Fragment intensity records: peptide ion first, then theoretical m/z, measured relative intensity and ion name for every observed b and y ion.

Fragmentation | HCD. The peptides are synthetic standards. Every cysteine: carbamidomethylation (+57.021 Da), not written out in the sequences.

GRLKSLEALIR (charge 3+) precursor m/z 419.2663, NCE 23
[328.216, 33] "b6++"
[455.309, 33] "b4+"
[472.324, 100] "y4+"
[601.367, 100] "y5+"

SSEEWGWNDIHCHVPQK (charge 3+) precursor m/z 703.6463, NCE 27
[147.113, 1] "y1+"
[175.071, 15] "b2+"
[304.114, 8] "b3+"
[372.224, 51] "y3+"
[433.157, 15] "b4+"
[453.224, 3] "y7++"
[471.293, 3] "y4+"
[509.766, 3] "y8++"
[567.280, 7] "y9++"
[619.236, 3] "b5+"
[624.301, 20] "y10++"
[717.341, 26] "y11++"
[745.852, 100] "y12++"
[768.382, 3] "y6+"
[838.891, 86] "y13++"
[903.412, 35] "y14++"
[905.441, 7] "y7+"
[967.934, 28] "y15++"
[1011.450, 3] "y16++"
[1133.552, 3] "y9+"
[1247.595, 3] "y10+"

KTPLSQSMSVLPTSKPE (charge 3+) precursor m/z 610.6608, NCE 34
[148.060, 48] "y1+"
[187.108, 8] "y3++"
[230.150, 5] "b2+"
[245.113, 26] "y2+"
[329.674, 72] "y6++"
[371.708, 3] "b7++"
[373.208, 8] "y3+"
[386.216, 6] "y7++"
[437.229, 2] "b8++"
[440.287, 4] "b4+"
[460.240, 12] "y4+"
[480.745, 6] "b9++"
[527.319, 12] "b5+"
[561.288, 19] "y5+"
[655.377, 6] "b6+"
[658.341, 100] "y6+"
[729.387, 2] "b14++"
[742.409, 18] "b7+"
[771.425, 14] "y7+"
[793.435, 4] "b15++"
[851.440, 20] "y16++"
[873.450, 6] "b8+"
[960.482, 15] "b9+"
[1059.550, 23] "b10+"
[1172.634, 5] "b11+"

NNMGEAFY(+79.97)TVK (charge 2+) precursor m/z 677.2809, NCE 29
[147.113, 15] "y1+"
[229.093, 63] "b2+"
[347.229, 7] "y3+"
[360.134, 17] "b3+"
[563.238, 4] "y9++"
[590.259, 12] "y4+"
[617.235, 2] "b6+"
[737.327, 29] "y5+"
[808.364, 51] "y6+"
[937.407, 11] "y7+"
[994.428, 100] "y8+"
[1125.469, 43] "y9+"

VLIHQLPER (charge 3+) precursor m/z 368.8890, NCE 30
[175.119, 23] "y1+"
[201.111, 5] "y3++"
[213.160, 7] "b2+"
[304.162, 4] "y2+"
[390.212, 100] "y6++"
[401.214, 47] "y3+"
[446.754, 13] "y7++"
[463.303, 2] "b4+"
[503.296, 9] "y8++"
[514.298, 38] "y4+"
[591.361, 2] "b5+"
[642.357, 74] "y5+"
[779.416, 24] "y6+"
[892.500, 1] "y7+"

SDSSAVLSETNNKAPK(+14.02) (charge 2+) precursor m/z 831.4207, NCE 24
[258.181, 43] "y2+"
[329.218, 17] "y3+"
[448.167, 23] "b5+"
[547.236, 37] "b6+"
[558.306, 7] "y10++"
[607.841, 20] "y11++"
[643.359, 17] "y12++"
[660.320, 15] "b7+"
[730.391, 83] "y14++"
[786.447, 25] "y7+"
[915.489, 32] "y8+"
[1002.521, 100] "y9+"
[1115.605, 100] "y10+"
[1214.674, 25] "y11+"
[1404.660, 27] "b14+"

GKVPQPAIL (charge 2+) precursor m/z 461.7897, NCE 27
[132.102, 56] "y1+"
[186.124, 23] "b2+"
[245.186, 44] "y2+"
[255.655, 6] "b5++"
[285.192, 21] "b3+"
[304.182, 26] "b6++"
[339.700, 61] "b7++"
[382.245, 21] "b4+"
[396.242, 21] "b8++"
[413.276, 45] "y4+"
[510.303, 46] "b5+"
[541.334, 3] "y5+"
[607.356, 2] "b6+"
[638.387, 13] "y6+"
[678.393, 100] "b7+"
[737.456, 7] "y7+"
[791.477, 54] "b8+"

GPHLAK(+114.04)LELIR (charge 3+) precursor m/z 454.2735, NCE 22
[155.081, 3] "b2+"
[175.119, 14] "y1+"
[288.203, 25] "y2+"
[292.140, 10] "b3+"
[322.211, 11] "y5++"
[359.703, 56] "b6++"
[401.287, 83] "y3+"
[405.224, 11] "b4+"
[443.279, 21] "y6++"
[476.262, 19] "b5+"
[478.798, 13] "y7++"
[480.767, 43] "b8++"
[530.330, 100] "y4+"
[535.340, 8] "y8++"
[537.309, 13] "b9++"
[593.851, 3] "b10++"
[603.870, 10] "y9++"
[643.414, 41] "y5+"
[652.396, 3] "y10++"
[718.399, 10] "b6+"
[831.484, 2] "b7+"

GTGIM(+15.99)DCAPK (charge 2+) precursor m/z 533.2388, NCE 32
[147.113, 8] "y1+"
[159.076, 15] "b2+"
[216.098, 5] "b3+"
[244.166, 52] "y2+"
[315.203, 11] "y3+"
[329.182, 3] "b4+"
[369.151, 17] "y6++"
[425.694, 12] "y7++"
[454.204, 6] "y8++"
[475.233, 24] "y4+"
[504.728, 8] "y9++"
[590.260, 44] "y5+"
[737.296, 100] "y6+"
[822.312, 1] "b8+"
[850.380, 9] "y7+"
[907.401, 35] "y8+"

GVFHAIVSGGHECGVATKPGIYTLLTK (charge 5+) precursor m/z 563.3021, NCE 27
[147.113, 5] "y1+"
[157.097, 11] "b2+"
[248.160, 6] "y2+"
[313.176, 3] "b6++"
[361.245, 3] "y3+"
[362.711, 2] "b7++"
[406.227, 2] "b8++"
[474.329, 3] "y4+"
[503.303, 21] "y9++"
[512.262, 14] "b5+"
[567.350, 5] "y10++"
[575.376, 4] "y5+"
[617.874, 3] "y11++"
[625.346, 50] "b6+"
[630.005, 3] "y17+++"
[649.012, 4] "y18+++"
[653.392, 17] "y12++"
[668.019, 24] "y19+++"
[676.314, 4] "b13++"
[692.355, 3] "b21+++"
[697.030, 100] "y20+++"
[702.927, 2] "y13++"
[704.825, 8] "b14++"
[724.414, 11] "b7+"
[730.053, 22] "y21+++"
[731.437, 6] "y14++"
[738.440, 5] "y6+"
[754.359, 3] "b15++"
[767.747, 5] "y22+++"
[789.878, 2] "b16++"
[791.426, 18] "y23+++"
[811.446, 5] "b8+"
[875.974, 3] "y16++"
[908.545, 4] "y8+"
[1005.598, 32] "y9+"

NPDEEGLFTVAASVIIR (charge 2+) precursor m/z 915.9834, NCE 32
[175.119, 10] "y1+"
[212.103, 20] "b2+"
[288.203, 8] "y2+"
[327.130, 7] "b3+"
[401.287, 22] "y3+"
[456.173, 24] "b4+"
[500.355, 5] "y4+"
[585.215, 15] "b5+"
[587.388, 17] "y5+"
[642.237, 19] "b6+"
[658.425, 28] "y6+"
[729.462, 60] "y7+"
[755.321, 20] "b7+"
[828.530, 32] "y8+"
[858.962, 12] "y16++"
[902.389, 8] "b8+"
[929.578, 71] "y9+"
[1003.437, 5] "b9+"
[1076.646, 100] "y10+"
[1189.730, 18] "y11+"
[1246.752, 65] "y12+"
[1375.794, 30] "y13+"
[1504.837, 15] "y14+"
[1619.864, 8] "y15+"

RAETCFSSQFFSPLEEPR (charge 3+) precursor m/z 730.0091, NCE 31
[175.119, 8] "y1+"
[272.172, 42] "y2+"
[309.637, 2] "b5++"
[357.188, 2] "b3+"
[370.701, 35] "y6++"
[383.171, 7] "b6++"
[401.214, 12] "y3+"
[414.217, 3] "y7++"
[426.687, 16] "b7++"
[458.236, 7] "b4+"
[470.203, 2] "b8++"
[530.257, 14] "y4+"
[607.767, 14] "b10++"
[618.266, 32] "b5+"
[643.341, 17] "y5+"
[740.394, 100] "y6+"
[765.335, 34] "b6+"
[827.426, 83] "y7+"
[852.367, 28] "b7+"
[939.399, 11] "b8+"
[974.494, 70] "y8+"
[1067.458, 44] "b9+"
[1121.563, 28] "y9+"
[1214.526, 21] "b10+"
[1361.594, 5] "b11+"
[1448.626, 3] "b12+"

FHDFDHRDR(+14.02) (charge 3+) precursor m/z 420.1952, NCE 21
[189.135, 4] "y1+"
[285.135, 14] "b2+"
[299.164, 100] "y4++"
[400.162, 3] "b3+"
[430.212, 6] "y6++"
[487.726, 33] "y7++"
[535.726, 2] "b8++"
[547.230, 1] "b4+"
[556.255, 7] "y8++"
[662.257, 26] "b5+"